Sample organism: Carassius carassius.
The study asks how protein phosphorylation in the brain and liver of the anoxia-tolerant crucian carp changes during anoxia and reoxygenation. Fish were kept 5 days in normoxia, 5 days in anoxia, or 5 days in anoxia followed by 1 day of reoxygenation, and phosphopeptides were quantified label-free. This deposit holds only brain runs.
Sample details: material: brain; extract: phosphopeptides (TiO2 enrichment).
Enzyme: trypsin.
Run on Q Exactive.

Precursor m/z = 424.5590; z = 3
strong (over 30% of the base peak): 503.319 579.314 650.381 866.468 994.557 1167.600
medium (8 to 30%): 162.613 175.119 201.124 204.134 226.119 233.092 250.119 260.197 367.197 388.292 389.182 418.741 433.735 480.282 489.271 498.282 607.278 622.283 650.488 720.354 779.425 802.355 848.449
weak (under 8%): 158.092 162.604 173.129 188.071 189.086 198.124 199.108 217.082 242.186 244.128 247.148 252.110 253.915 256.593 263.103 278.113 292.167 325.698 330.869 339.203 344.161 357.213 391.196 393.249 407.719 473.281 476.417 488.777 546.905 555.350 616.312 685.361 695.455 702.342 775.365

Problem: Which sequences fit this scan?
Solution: NYKSEFDKLK (high)

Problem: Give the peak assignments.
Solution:
SE-CO internal	189.086
SE internal	217.082
y2-H2O	242.186
DK internal	244.128
a2	250.119
y2	260.197
FD internal	263.103
b2	278.113
YK internal	292.167
y5++	325.698
DKL internal	357.213
y3	388.292
b3-NH3	389.182
FDK internal	391.196
y7++	433.735
y8-H2O++	488.777
y8-NH3++	489.271
y4	503.319
y9++	579.314
b5	622.283
y5	650.381
y6	779.425
y7-H2O	848.449
y7	866.468
y8	994.557

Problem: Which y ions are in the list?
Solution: y2, y3, y4, y5, y6, y7, y8 and y9.

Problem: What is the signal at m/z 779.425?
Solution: The signal at m/z 779.425 corresponds to y6, namely the last 6 residues (EFDKLK), charge 1+.

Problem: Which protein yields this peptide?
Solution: Isocitrate dehydrogenase [NADP] (idh2, A0A6P6NWF1, Carassius auratus), residues 272 to 281; it is shared, with other genes numbering 1.

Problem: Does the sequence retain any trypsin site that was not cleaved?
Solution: Yes: after K3 and K8 (2 in all).